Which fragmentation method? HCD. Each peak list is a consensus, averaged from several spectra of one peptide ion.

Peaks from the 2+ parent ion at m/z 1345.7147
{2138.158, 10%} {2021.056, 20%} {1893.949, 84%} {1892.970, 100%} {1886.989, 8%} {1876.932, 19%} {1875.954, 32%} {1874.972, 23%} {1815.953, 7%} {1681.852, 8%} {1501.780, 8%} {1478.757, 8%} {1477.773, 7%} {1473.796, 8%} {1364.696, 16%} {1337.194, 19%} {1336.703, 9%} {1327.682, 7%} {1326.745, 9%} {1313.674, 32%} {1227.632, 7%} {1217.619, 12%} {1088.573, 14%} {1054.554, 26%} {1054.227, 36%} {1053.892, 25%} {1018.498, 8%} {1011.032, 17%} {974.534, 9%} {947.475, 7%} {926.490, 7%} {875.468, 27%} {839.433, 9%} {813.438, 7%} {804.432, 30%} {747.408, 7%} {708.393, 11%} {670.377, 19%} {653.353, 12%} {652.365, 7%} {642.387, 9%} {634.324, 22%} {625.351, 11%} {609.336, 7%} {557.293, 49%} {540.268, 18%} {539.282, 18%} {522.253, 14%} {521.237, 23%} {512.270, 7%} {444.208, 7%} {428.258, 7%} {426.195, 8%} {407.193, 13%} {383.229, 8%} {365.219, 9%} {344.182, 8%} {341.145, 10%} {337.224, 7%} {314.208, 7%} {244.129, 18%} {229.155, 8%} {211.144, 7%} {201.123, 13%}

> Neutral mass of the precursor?
The m/z less the proton mass (1.00728), all multiplied by 2, is 2689.415 Da.

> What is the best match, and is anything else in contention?
SLLNEIKPNGFIFENVAGLLNMEK
Probability: 0.99

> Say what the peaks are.
mz,ion
407.193,y3 +MEK
521.237,y4 +N
634.324,y5 +L
747.408,y6 +L
804.432,y7 +G
875.468,y8 +A
974.534,y9 +V
1088.573,y10 +N
1217.619,y11 +E
1364.696,y12 +F
1477.773,y13 +I
1681.852,y15 +GF
1892.970,y17 +PN
2021.056,y18 +K
1011.032,y18^2+
201.123,b2 +SL
314.208,b3 +L
557.293,b5 +NE
670.377,b6 +I
1326.745,b12
1473.796,b13 +F
1815.953,b16 +ENV
1886.989,b17 +A
1875.954,y17-NH3
539.282,b5-H2O
540.268,b5-NH3
652.365,b6-H2O
653.353,b6-NH3
642.387,a6
1336.703,precursor-H2O^2+
1337.194,precursor-NH3^2+
1478.757,y13 M+1
1876.932,y17-NH3 M+1
1893.949,y17 M+1

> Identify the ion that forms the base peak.
The ion observed at m/z 1892.970 is y17. It represents the last 17 residues (PNGFIFENVAGLLNMEK), charge 1+.

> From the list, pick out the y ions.
y3, y4, y5, y6, y7, y8, y9, y10, y11, y12, y13, y15, y17 and y18.

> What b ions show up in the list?
b2, b3, b5, b6, b12, b13, b16 and b17.